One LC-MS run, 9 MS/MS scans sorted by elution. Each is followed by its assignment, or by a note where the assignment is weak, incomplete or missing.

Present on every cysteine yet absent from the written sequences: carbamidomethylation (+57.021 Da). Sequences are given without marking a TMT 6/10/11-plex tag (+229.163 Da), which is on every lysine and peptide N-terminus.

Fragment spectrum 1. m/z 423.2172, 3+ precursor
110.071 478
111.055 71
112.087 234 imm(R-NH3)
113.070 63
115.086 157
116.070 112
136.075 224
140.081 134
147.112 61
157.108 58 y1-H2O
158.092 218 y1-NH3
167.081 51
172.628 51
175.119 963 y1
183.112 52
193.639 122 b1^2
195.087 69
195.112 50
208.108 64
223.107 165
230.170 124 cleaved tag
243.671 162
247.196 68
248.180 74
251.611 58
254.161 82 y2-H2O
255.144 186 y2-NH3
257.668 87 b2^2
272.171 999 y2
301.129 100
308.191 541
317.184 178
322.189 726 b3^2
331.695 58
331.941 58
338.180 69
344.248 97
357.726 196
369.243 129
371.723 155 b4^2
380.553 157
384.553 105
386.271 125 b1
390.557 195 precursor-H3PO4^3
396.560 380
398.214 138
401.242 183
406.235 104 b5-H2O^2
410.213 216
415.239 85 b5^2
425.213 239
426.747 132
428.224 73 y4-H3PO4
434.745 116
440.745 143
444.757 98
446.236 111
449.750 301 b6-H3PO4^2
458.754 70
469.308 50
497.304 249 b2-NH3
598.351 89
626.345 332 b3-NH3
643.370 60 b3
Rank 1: RQEVSS(+79.97)PR (high, 95%)
Error: +1.0 ppm; From protein: TRAF family member-associated NF-kappa-B activator (TANK, Q92844); Location: 112-119; Protein's organism: Homo sapiens

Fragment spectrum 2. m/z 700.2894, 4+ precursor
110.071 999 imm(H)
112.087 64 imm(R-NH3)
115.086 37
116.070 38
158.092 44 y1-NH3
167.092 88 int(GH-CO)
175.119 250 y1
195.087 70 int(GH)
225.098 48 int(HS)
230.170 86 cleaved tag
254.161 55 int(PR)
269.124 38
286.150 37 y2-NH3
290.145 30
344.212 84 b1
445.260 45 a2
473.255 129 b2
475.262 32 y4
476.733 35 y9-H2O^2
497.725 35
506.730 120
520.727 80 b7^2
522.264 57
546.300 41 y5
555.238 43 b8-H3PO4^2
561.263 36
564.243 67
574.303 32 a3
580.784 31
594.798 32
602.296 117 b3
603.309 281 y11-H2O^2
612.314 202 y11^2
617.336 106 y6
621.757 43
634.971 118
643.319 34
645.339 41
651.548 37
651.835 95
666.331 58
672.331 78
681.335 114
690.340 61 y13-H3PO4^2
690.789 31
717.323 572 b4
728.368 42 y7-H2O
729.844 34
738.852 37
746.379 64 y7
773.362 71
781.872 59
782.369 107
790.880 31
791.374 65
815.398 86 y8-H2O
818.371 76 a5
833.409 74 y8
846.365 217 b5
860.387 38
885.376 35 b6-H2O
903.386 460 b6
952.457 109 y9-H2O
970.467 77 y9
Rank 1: NEEDEGHS(+79.97)NSS(+79.97)PRHSEAATAQR (moderate, 75%); else NEEDEGHSNS(+79.97)S(+79.97)PRHSEAATAQR (very low, 5%); else NEEDEGHSNSS(+79.97)PRHS(+79.97)EAATAQR (very low, 5%); else NEEDEGHS(+79.97)NSSPRHS(+79.97)EAATAQR (very low, 5%)
Too few site-determining ions to place the modification firmly.
From protein: Heterogeneous nuclear ribonucleoprotein D0 (HNRNPD, Q14103); Location: 73-94; Protein's organism: Homo sapiens

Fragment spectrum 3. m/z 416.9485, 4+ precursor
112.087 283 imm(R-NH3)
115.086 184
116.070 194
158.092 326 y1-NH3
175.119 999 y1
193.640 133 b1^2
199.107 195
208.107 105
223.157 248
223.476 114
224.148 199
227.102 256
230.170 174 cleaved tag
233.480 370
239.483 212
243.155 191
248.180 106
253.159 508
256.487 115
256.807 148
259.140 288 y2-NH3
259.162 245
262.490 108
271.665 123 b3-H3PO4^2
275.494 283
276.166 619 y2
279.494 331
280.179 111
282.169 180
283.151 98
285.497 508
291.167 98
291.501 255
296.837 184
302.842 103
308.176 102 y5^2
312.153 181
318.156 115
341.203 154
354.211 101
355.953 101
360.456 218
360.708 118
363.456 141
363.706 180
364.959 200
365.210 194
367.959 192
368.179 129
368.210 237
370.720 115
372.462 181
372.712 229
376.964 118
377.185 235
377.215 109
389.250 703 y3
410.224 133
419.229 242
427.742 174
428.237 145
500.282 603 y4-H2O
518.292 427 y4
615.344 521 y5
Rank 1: RSS(+79.97)RSS(+79.97)PELTR (low, 40%); else RS(+79.97)SRSS(+79.97)PELTR (very low, 30%); else RSSRS(+79.97)S(+79.97)PELTR (very low, 10%); else RSS(+79.97)RS(+79.97)SPELTR (very low, 5%)
Too few site-determining ions to place the modification firmly.
From protein: Serine/arginine repetitive matrix protein 2 (SRRM2, Q9UQ35); Location: 1689-1699; Protein's organism: Homo sapiens

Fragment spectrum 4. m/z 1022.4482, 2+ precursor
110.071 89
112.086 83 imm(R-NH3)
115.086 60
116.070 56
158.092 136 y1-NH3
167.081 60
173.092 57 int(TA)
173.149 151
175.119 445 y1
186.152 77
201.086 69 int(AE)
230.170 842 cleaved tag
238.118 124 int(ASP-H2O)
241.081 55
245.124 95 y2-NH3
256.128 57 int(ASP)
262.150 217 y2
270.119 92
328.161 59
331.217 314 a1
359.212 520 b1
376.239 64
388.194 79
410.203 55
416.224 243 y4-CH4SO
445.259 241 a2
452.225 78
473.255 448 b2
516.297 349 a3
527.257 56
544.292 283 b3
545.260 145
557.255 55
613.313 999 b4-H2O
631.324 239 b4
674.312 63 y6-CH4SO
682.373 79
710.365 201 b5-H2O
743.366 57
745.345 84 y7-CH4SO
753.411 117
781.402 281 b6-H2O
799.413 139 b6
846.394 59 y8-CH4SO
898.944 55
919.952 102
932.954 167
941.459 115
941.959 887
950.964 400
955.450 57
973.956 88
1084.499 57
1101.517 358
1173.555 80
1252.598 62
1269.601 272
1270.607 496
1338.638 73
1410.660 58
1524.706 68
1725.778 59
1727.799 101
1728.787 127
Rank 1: ENASPAPGT(+79.97)TAEEAM(+15.99)SR (low, 50%); else ENASPAPGTT(+79.97)AEEAM(+15.99)SR (low, 40%)
Too few site-determining ions to place the modification firmly.
From protein: Large proline-rich protein BAG6 (BAG6, P46379); Location: 970-986; Protein's organism: Homo sapiens

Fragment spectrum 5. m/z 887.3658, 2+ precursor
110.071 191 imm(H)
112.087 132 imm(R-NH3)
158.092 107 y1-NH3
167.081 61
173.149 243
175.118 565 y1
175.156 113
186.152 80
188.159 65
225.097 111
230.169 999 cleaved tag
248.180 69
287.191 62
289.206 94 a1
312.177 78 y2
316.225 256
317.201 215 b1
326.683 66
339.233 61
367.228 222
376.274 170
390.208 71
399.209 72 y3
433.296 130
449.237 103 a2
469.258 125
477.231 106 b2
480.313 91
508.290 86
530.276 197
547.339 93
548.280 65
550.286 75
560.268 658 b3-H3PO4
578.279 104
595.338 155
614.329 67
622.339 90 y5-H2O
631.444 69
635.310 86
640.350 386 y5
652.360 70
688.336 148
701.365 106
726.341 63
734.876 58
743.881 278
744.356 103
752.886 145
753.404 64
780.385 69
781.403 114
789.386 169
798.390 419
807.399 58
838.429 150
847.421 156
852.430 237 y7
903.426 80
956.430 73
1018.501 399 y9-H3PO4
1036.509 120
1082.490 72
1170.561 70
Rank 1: SCT(+79.97)PS(+79.97)PDQISHR (very high, 99%)
Error: +0.8 ppm; From protein: Zinc finger CCCH-type antiviral protein 1 (ZC3HAV1, Q7Z2W4); Location: 271-282; Protein's organism: Homo sapiens

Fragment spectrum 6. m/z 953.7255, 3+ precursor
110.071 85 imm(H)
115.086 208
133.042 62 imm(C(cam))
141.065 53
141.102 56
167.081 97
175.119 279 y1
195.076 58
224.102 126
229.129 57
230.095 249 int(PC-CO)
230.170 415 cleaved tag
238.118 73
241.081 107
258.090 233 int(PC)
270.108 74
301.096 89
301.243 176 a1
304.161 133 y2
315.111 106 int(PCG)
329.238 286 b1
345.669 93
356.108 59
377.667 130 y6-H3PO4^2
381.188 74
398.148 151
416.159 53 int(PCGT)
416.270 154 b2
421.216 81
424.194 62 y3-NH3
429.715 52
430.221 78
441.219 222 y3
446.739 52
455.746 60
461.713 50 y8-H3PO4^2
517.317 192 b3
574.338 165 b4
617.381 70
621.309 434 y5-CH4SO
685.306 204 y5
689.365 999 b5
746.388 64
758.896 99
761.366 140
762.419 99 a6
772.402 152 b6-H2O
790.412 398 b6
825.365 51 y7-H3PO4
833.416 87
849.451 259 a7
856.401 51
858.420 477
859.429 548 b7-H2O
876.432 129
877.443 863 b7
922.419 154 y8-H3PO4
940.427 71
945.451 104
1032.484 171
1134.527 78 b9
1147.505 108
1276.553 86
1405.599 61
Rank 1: VSTGDTSPCGTEEDSSPAS(+79.97)PM(+15.99)HER (high, 95%)
Error: -1.0 ppm; From protein: Uncharacterized protein KIAA0930 (KIAA0930, Q6ICG6); Location: 261-284; Protein's organism: Homo sapiens

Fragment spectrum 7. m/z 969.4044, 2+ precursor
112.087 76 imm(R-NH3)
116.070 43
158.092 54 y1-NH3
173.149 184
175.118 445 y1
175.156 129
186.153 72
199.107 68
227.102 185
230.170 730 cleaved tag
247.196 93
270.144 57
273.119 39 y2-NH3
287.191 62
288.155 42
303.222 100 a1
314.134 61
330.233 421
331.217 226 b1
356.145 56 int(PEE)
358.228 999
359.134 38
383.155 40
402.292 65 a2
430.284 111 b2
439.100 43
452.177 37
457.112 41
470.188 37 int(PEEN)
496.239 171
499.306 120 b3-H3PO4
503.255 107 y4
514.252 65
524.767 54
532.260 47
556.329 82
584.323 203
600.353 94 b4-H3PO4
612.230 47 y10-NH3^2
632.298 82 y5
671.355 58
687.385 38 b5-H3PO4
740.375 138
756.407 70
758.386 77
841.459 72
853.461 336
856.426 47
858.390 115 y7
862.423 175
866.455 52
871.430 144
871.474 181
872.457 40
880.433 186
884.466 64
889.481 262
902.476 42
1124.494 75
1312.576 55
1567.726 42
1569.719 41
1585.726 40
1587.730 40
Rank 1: TVS(+79.97)TSS(+79.97)QPEENVDR (moderate, 70%); else TVST(+79.97)SS(+79.97)QPEENVDR (very low, 10%); else TVS(+79.97)TS(+79.97)SQPEENVDR (very low, 5%); else TVSTS(+79.97)S(+79.97)QPEENVDR (very low, 5%)
Too few site-determining ions to place the modification firmly.
From protein: Tyrosine-protein kinase ABL2 (ABL2, P42684); Location: 815-828; Protein's organism: Homo sapiens

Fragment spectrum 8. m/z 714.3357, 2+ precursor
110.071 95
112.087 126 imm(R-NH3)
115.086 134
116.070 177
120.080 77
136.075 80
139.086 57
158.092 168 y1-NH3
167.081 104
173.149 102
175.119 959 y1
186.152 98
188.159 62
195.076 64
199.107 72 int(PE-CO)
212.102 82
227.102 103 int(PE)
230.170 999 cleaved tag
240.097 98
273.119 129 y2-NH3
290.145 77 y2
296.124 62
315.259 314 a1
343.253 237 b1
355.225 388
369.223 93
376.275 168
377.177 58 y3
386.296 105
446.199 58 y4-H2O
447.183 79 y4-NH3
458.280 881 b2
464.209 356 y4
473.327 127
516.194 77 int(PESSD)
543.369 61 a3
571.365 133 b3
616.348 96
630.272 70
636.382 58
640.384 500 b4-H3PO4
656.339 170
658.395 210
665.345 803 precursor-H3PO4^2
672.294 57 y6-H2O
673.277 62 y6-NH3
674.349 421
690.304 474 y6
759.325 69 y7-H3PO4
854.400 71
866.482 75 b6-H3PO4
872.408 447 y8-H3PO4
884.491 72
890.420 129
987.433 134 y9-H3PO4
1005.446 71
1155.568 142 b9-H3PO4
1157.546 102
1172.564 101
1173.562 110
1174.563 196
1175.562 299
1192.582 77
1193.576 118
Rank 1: IDLS(+79.97)PESSDR (very high, 99%)
Error: +1.7 ppm; From protein: Zinc finger and BTB domain-containing protein 5 (ZBTB5, O15062); Location: 368-377; Protein's organism: Homo sapiens

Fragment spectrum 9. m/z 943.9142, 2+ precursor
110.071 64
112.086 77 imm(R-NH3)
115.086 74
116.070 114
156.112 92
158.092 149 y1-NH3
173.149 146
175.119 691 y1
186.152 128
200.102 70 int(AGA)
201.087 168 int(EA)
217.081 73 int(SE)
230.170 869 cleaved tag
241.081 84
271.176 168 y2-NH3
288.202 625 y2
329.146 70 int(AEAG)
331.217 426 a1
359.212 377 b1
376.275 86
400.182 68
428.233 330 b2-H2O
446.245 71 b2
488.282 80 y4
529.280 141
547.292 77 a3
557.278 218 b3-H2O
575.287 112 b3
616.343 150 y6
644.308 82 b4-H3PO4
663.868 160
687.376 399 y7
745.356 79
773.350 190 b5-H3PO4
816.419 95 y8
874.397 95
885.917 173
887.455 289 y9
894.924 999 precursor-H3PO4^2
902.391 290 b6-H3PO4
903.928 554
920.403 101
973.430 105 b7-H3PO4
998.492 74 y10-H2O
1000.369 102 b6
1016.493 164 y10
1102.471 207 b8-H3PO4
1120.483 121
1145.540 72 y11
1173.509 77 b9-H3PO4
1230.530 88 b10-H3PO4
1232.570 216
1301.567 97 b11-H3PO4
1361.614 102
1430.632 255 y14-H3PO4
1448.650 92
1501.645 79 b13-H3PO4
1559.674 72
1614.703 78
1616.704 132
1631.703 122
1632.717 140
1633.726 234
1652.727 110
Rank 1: ESES(+79.97)EEAEAGAAELR (moderate, 65%); else ES(+79.97)ESEEAEAGAAELR (very low, 35%)
Too few site-determining ions to place the modification firmly.
From protein: Zinc finger protein 579 (ZNF579, Q8NAF0); Location: 193-207; Protein's organism: Homo sapiens

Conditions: The sample under study is from Homo sapiens. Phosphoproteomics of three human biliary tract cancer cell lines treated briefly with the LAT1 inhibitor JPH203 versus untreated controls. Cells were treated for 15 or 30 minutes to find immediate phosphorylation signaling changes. Experimental condition: material: biliary tract cancer cells; strain: KKU-100; time: 15 min; extract: Fe(III)-IMAC phosphopeptide enrichment. enzyme=trypsin. Spectra from Q Exactive.